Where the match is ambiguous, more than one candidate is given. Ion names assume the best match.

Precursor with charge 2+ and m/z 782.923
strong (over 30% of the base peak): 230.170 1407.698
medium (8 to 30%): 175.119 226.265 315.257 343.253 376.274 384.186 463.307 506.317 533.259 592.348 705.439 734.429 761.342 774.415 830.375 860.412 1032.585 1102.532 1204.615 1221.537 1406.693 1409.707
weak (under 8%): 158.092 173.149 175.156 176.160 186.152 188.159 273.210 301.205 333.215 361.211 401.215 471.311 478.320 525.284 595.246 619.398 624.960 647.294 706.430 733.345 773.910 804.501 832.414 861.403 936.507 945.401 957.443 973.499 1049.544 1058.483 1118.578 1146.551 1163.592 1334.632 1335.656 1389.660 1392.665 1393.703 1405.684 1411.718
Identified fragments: 376.274 -> y1 +K[+229.1629] | 463.307 -> y2 +S | 592.348 -> y3 +E | 705.439 -> y4 +I | 804.501 -> y5 +V | 1032.585 -> y7 +NN | 361.211 -> b1 +[+229.1629]-M | 533.259 -> b3 +GD | 647.294 -> b4 +N | 761.342 -> b5 +N | 860.412 -> b6 +V | 973.499 -> b7 +I | 1102.532 -> b8 +E | 333.215 -> a1 | 733.345 -> a5 | 832.414 -> a6 | 773.910 -> parent-H2O++ | 774.415 -> parent-NH3++ | 230.170 -> whole tag
Peptide matches:
* [+229.1629]-MGDNNVIESK[+229.1629] (99%)
Modified residues: a TMT 6/10/11-plex tag on the N-terminus and a TMT 6/10/11-plex tag on K10
Formula: C60[13C]8H115N15[15N]2O22S
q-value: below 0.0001
Protein: Dynactin subunit 6 (DCTN6, O00399)
Residues: 101-110
Species: Homo sapiens
Observed mass: 1563.831 Da
Residues the ladder does not order: G2-D3

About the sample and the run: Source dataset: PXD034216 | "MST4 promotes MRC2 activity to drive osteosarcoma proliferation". Organism of origin: Homo sapiens. Sample conditions: strain: SaOS-2; material: osteosarcoma cells; tmt mix: MST4 overexpression and empty vector control, three replicates each. Enzyme used for proteolysis: trypsin. Note that the data were acquired on Orbitrap Fusion with HCD fragmentation.